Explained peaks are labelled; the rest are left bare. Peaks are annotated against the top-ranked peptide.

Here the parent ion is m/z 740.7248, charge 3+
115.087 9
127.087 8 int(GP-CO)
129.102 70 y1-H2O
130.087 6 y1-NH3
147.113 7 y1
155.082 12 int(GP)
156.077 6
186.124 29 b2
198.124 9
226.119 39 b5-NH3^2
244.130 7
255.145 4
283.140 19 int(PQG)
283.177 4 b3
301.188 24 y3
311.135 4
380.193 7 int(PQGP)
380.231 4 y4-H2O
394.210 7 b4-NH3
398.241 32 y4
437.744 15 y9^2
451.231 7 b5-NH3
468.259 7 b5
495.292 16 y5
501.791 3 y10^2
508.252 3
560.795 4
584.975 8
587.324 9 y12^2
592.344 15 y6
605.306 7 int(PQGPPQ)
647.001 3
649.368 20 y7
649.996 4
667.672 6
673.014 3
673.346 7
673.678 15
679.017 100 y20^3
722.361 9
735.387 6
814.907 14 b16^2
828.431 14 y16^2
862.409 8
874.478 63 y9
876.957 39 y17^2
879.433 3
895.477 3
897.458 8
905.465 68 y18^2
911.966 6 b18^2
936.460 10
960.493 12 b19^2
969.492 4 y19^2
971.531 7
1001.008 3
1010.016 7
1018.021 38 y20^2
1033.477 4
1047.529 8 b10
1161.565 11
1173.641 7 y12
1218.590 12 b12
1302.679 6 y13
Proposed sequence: GKPQGPPQQEGNKPQGPPPPGK, probability 99%
Theoretical neutral mass: 2219.1447 Da | Share of listed intensity explained: 82% | Species: Homo sapiens

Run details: Source species: Homo sapiens. Experimental condition: material: stimulated saliva; extract: LysC and trypsin digest; method: nano-LC C18 reversed phase, Q Exactive HF, top12 DDA HCD. MS/MS fragmentation: HCD.